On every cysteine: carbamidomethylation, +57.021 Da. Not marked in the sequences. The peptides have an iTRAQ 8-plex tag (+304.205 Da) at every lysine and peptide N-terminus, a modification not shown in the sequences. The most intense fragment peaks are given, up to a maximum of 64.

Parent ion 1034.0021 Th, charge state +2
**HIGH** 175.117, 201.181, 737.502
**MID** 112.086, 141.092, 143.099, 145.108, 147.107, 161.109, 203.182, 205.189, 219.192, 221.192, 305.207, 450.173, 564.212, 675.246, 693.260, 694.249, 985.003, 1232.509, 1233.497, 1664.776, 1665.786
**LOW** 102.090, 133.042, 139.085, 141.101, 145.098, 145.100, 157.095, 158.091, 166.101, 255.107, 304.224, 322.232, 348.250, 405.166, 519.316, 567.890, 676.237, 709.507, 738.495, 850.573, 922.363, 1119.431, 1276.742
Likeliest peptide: KLS[+79.9663]ELDENCDR
Probability: 0.99
Mods: phosphorylation on S3 | Precursor mass error: -3.3 ppm | Explained intensity: 41% | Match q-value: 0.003 | From protein: GH11706p (Dmel\CG14355, Q9VFM5)
Explained peaks: 112.086 (immonium R-NH3), 133.042 (immonium C(cam)), 158.091 (y1-NH3), 175.117 (y1), 450.173 (y3), 564.212 (y4), 675.246 (y5-H2O), 676.237 (y5-NH3), 693.260 (y5), 709.507 (a1), 737.502 (b1), 850.573 (b2), 985.003 (precursor-H3PO4^2), 1119.431 (y9-H3PO4), 1232.509 (y10-H3PO4), 1276.742 (b6-H3PO4)

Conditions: Taxon: Drosophila melanogaster. Recorded for this sample: material: male reproductive system (testis, accessory gland, ejaculatory duct, ejaculatory bulb); extract: TiO2 phosphopeptide enrichment; mixed conditions: Wolbachia wMel-infected and uninfected males, 3 replicates each. Proteins were cut into peptides with trypsin. Fragmentation was carried out by HCD, with Q Exactive HF as the instrument.